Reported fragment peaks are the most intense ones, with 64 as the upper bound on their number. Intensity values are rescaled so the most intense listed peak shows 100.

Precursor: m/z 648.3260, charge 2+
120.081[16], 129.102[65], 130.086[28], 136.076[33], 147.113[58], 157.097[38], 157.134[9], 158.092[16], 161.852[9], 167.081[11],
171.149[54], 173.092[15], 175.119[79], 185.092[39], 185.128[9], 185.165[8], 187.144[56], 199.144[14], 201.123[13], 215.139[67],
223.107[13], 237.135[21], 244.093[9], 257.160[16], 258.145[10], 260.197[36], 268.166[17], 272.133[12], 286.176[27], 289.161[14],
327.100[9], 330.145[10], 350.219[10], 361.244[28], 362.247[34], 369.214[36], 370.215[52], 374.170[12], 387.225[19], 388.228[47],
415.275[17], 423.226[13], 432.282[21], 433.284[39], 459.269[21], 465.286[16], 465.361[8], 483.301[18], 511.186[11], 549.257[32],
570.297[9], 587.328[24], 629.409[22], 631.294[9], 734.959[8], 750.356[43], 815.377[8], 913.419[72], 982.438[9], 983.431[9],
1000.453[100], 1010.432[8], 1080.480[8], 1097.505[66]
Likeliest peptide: VVPSYM[+31.9898]QAVNR
Estimated confidence: 0.90
Modified residues: dioxidation on M6
Formula: C55H90N16O18S
Calculated mass: 1294.6340 Da
Precursor error: +2.7 ppm
Intensity explained: 40%
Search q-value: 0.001
Protein: Importin-4 (IPO4, Q8TEX9)
Taxon: Homo sapiens
Observed mass: 1294.637 Da
Residues whose order the peaks leave open: none
Peaks accounted for:
immonium Y	136.076
y1-NH3	158.092
a2	171.149
y1	175.119
b2	199.144
y2-NH3	272.133
y2	289.161
y3	388.228
y4	459.269
int(PSYM[+31.9898])	511.186
y9^2	549.257
y5-NH3	570.297
y5	587.328
y6	750.356
y7	913.419
y8-H2O	982.438
y8-NH3	983.431
y8	1000.453
y9-NH3	1080.480
y9	1097.505

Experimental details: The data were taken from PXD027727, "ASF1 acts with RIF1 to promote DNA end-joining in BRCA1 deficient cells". The specimen is from Homo sapiens. Tandem affinity purification-mass spectrometry was used to find proteins bound to RIF1, a DNA end-joining factor acting downstream of 53BP1. SFB-tagged endogenous RIF1 (CRISPR knock-in) was purified from soluble and chromatin fractions of 293T cells. Reverse purifications used overexpressed SFB-tagged ASF1A or ASF1B. The sample: strain: HEK293T; material: cells; genotype: overexpression of SFB-tagged ASF1B; treatment: bait: SFB-ASF1B; extract: tandem affinity purification. Protease used: trypsin. The measurements used Q Exactive HF as the mass spectrometer and HCD for fragmentation.